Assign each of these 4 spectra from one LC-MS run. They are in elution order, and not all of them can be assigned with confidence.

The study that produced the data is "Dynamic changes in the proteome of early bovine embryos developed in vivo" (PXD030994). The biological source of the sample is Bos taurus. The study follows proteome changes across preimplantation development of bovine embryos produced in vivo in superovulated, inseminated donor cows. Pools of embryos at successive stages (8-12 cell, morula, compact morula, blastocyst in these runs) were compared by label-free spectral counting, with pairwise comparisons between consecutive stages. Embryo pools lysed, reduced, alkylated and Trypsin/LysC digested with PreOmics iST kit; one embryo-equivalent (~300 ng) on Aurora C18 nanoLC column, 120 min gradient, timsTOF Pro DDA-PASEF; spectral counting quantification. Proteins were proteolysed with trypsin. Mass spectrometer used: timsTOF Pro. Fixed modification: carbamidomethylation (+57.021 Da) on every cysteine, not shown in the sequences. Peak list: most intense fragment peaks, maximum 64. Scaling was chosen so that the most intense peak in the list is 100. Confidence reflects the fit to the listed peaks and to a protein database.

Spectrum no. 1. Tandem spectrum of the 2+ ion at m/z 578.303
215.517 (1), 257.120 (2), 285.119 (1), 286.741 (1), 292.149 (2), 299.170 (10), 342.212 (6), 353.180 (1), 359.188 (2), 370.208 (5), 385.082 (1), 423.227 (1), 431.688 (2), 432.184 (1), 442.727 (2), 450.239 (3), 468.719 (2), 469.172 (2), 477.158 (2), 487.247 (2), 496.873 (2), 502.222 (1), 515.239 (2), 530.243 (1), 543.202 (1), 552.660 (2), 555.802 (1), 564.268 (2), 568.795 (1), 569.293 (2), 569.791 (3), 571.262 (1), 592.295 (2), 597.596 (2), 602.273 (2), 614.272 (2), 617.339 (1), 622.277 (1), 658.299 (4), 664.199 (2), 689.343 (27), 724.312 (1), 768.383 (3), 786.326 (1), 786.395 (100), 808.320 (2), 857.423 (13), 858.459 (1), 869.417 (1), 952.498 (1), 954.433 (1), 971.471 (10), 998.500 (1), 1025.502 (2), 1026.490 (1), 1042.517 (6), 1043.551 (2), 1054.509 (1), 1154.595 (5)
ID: IANAPPSEQTK
Confidence: 99%
Molecular formula: C49H82N14O18; Backbone bonds with an ion: 6 of 10; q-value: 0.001; Termini: one end was not made by the enzyme
Assignments: 592.295 (y5) | 689.343 (y6) | 786.395 (y7) | 857.423 (y8) | 971.471 (y9) | 1042.517 (y10) | 299.170 (b3) | 370.208 (b4) | 359.188 (y3-NH3) | 487.247 (y4-H2O) | 768.383 (y7-H2O) | 1025.502 (y10-NH3) | 353.180 (b4-NH3) | 450.239 (b5-NH3) | 342.212 (a4) | 569.293 (precursor-H2O^2) | 569.791 (precursor-NH3^2)

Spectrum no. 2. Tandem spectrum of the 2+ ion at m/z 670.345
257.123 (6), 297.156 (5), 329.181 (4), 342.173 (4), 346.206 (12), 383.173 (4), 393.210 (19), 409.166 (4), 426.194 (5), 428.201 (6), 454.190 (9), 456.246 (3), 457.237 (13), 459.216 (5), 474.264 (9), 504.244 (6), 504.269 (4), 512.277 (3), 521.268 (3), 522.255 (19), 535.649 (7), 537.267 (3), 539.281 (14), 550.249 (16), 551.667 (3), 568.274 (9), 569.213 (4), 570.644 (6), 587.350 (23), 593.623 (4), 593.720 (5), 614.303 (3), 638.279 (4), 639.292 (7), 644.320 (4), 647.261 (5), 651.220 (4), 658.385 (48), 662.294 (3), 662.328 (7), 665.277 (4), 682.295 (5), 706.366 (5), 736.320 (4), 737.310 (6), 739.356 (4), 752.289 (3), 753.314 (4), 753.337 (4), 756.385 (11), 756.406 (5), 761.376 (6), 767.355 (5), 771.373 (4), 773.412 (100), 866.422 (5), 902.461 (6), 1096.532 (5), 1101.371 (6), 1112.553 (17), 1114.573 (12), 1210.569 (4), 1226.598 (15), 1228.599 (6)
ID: LND(-18.01)LEDALQQAK
Confidence: 75%
Close rivals: LNDLE(-18.01)DALQQAK (10%)
Assignments (best match): 346.206 (y3) | 474.264 (y4) | 587.350 (y5) | 658.385 (y6) | 773.412 (y7) | 902.461 (y8) | 1112.553 (y10) | 1226.598 (y11) | 682.295 (b6) | 753.337 (b7) | 866.422 (b8) | 329.181 (y3-NH3) | 457.237 (y4-NH3) | 756.385 (y7-NH3) | 550.249 (b5-NH3) | 665.277 (b6-NH3) | 297.156 (a3) | 257.123 (int(QQ)) | 454.190 (int(ND(-18.01)LE))

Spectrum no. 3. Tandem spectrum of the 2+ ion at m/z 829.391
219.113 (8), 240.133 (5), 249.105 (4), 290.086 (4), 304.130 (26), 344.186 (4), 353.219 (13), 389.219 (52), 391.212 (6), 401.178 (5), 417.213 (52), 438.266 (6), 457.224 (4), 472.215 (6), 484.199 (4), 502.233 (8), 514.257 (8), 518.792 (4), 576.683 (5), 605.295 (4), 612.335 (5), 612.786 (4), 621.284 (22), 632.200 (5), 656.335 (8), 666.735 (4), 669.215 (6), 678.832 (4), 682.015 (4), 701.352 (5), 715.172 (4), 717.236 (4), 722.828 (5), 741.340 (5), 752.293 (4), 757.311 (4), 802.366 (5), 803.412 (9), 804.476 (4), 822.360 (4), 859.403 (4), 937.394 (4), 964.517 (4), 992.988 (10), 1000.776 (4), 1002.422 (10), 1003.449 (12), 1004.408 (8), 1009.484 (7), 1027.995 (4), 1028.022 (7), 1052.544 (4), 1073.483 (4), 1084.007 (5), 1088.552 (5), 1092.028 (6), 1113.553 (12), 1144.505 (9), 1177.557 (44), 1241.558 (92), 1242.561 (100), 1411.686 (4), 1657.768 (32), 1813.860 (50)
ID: M(+15.99)VGIPAAFDM(+31.99)MLTGR
Confidence: 45%
Close rivals: M(+15.99)VGIPAAFDMM(+31.99)LTGR (45%)
Assignments (best match): 1002.422 (y8) | 1073.483 (y9) | 1144.505 (y10) | 1241.558 (y11) | 621.284 (y11^2) | 1411.686 (y13) | 304.130 (b3) | 417.213 (b4) | 514.257 (b5) | 656.335 (b7) | 803.412 (b8) | 240.133 (b3-CH4SO) | 353.219 (b4-CH4SO) | 219.113 (a2) | 389.219 (a4) | 1657.768 (precursor) | 1242.561 (y11 M+1)

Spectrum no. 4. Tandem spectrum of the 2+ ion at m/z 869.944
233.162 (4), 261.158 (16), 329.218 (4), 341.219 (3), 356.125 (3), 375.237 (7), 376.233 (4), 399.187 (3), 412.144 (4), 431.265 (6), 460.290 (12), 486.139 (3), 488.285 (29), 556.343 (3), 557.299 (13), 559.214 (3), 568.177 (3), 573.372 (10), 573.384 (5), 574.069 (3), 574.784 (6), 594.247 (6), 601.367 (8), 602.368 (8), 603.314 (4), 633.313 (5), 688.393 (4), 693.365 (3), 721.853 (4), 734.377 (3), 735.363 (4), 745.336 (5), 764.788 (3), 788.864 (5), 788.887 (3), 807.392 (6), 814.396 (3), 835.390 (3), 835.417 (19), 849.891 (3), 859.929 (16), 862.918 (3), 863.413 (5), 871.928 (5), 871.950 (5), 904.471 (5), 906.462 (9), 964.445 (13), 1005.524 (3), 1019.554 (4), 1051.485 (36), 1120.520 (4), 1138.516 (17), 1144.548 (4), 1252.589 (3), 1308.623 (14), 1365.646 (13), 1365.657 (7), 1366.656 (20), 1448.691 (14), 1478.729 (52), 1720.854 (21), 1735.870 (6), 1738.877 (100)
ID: LFIGGLSSETTEESLR
Confidence: 75%
Close rivals: other (25%)
Assignments: 375.237 (y3) | 633.313 (y5) | 734.377 (y6) | 835.417 (y7) | 964.445 (y8) | 1051.485 (y9) | 1138.516 (y10) | 1308.623 (y12) | 1365.646 (y13) | 1478.729 (y14) | 261.158 (b2) | 431.265 (b4) | 488.285 (b5) | 601.367 (b6) | 688.393 (b7) | 904.471 (b9) | 1005.524 (b10) | 1120.520 (y10-H2O) | 233.162 (a2) | 460.290 (a5) | 573.372 (a6) | 1738.877 (precursor) | 341.219 (int(IGGL)) | 1366.656 (y13 M+1)